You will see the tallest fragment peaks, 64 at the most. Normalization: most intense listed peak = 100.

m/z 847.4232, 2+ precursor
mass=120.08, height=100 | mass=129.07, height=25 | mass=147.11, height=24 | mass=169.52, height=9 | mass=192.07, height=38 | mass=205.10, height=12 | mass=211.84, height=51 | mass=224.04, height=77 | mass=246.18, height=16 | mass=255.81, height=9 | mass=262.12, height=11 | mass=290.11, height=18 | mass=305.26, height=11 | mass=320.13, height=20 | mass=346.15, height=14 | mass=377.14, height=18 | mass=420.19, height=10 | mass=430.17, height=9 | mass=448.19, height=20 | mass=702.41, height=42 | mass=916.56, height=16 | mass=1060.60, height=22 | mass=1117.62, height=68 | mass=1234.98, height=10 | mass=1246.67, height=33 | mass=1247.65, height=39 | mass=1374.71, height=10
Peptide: DGFGAEGGSTITQQVVK
Chance of being right: 0.99
Modifications: none
Molecular formula: C72H116N20O27
Monoisotopic mass: 1692.8319 Da
Precursor mass error: -0.0 ppm
Explained intensity: 61%
Cleavages seen: 9 of 16
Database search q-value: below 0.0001
Source protein: Penicillin-binding protein 1A/1B (ponA, P39793)
Organism: Bacillus subtilis
Measured neutral mass: 1692.832 Da
Annotation:
mass=120.08, height=100 imm(F) | mass=129.07, height=25 int(GA) | mass=147.11, height=24 y1 | mass=169.52, height=9 none | mass=192.07, height=38 none | mass=205.10, height=12 int(GF) | mass=211.84, height=51 none | mass=224.04, height=77 none | mass=246.18, height=16 y2 | mass=255.81, height=9 none | mass=262.12, height=11 int(GFG) | mass=290.11, height=18 none | mass=305.26, height=11 none | mass=320.13, height=20 b3 | mass=346.15, height=14 none | mass=377.14, height=18 b4 | mass=420.19, height=10 none | mass=430.17, height=9 b5-H2O | mass=448.19, height=20 b5 | mass=702.41, height=42 y6 | mass=916.56, height=16 y8 | mass=1060.60, height=22 y10 | mass=1117.62, height=68 y11 | mass=1234.98, height=10 none | mass=1246.67, height=33 y12 | mass=1247.65, height=39 none | mass=1374.71, height=10 y14

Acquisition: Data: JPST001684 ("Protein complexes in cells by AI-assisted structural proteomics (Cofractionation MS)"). Sample origin: Bacillus subtilis subsp. subtilis str. 168. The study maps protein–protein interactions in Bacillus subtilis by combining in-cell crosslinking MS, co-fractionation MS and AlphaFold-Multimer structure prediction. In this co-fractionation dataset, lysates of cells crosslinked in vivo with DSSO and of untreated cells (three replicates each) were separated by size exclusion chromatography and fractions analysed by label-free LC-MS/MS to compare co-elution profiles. Experimental condition: strain: 168. Protease: trypsin. Data acquired on Q Exactive.